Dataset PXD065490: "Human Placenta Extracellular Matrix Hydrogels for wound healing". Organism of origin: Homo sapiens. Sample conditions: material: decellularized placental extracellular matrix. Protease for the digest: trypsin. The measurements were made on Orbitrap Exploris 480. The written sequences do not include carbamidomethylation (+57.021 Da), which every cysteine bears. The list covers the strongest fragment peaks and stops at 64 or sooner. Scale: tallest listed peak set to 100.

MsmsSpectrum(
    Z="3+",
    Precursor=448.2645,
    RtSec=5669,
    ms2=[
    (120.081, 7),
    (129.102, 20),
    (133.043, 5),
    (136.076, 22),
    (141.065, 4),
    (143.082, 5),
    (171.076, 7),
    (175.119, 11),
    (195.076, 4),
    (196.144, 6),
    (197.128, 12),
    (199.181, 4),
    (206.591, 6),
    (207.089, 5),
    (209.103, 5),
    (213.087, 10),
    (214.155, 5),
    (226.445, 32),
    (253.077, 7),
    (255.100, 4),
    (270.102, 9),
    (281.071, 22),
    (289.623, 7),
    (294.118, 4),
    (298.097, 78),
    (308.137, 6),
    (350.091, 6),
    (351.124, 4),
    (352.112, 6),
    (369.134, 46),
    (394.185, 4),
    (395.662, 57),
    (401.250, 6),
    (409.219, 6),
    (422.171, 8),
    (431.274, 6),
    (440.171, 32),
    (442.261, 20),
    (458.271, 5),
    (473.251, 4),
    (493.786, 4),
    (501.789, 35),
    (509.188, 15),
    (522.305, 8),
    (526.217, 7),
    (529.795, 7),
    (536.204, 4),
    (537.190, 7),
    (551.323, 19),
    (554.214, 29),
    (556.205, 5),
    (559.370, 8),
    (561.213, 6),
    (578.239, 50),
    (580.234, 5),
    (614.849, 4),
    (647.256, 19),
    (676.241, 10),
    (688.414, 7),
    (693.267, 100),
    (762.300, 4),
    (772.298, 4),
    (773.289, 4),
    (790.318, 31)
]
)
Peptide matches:
1. QLVSNLEKKQR	90%
Elemental formula: C57H103N19O18; Precursor error: -0.9 ppm; Cleavages seen: 8 of 10
Fragment ions: 175.119 y1, 214.155 a2, 401.250 y6^2+, 431.274 y3, 442.261 precursor-H2O^3+, 458.271 y7^2+, 501.789 y8^2+, 551.323 y9^2+, 559.370 y4, 688.414 y5